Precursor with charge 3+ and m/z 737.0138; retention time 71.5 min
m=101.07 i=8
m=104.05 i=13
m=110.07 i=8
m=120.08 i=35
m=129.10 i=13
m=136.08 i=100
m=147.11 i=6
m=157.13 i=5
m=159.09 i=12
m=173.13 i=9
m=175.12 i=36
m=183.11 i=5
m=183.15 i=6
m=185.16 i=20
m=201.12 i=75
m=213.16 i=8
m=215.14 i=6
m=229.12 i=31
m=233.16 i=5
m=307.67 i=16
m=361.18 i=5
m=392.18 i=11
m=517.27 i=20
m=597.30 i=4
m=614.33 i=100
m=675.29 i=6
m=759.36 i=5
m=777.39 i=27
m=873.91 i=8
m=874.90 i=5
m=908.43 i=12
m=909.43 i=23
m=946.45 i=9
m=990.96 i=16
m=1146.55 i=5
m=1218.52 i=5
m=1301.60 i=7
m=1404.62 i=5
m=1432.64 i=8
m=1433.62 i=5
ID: unassigned

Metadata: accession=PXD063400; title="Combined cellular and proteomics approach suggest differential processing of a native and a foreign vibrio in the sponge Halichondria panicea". Sponge cells dissociated in Ca/Mg-free seawater with EDTA, lysed in urea/Triton buffer, SP3 clean-up, reduction/alkylation, trypsin/Lys-C digestion, C18 tip desalting; label-free LC-MS/MS on Q Exactive Plus, data-dependent acquisition. Recorded for this sample: organism: Halichondria panicea; material: dissociated sponge cells. Protease for the digest: trypsin. Acquisition details: instrument Q Exactive Plus, fragmentation HCD.